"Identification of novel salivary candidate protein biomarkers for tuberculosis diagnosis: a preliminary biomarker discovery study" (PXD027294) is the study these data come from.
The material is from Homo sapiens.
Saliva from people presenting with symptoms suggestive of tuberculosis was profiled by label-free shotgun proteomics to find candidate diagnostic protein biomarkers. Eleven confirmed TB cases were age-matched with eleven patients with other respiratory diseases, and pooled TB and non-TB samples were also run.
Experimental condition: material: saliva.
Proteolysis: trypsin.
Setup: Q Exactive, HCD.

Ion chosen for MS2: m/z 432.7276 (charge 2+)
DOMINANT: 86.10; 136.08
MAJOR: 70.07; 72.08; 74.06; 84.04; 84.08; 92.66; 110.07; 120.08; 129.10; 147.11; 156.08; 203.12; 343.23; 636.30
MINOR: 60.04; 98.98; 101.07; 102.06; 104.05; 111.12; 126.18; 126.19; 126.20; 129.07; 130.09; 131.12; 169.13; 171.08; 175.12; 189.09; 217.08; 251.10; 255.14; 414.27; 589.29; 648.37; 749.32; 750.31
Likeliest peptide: TDYAAPVK (high, 98%)
Theoretical neutral mass: 863.4389 Da | Mass error: +2.0 ppm | Bonds covered: 4 of 7 | Protein's organism: Homo sapiens | Order taken from the database: T1-D2, Y3-A4, P6-V7
Explained peaks: 70.07 [imm(P)]; 72.08 [imm(V)]; 74.06 [a1]; 84.08 [imm(K-NH3)]; 129.10 [y1-H2O]; 130.09 [y1-NH3]; 136.08 [imm(Y)]; 147.11 [y1]; 189.09 [a2]; 217.08 [b2]; 343.23 [y3]; 414.27 [y4]; 648.37 [y6]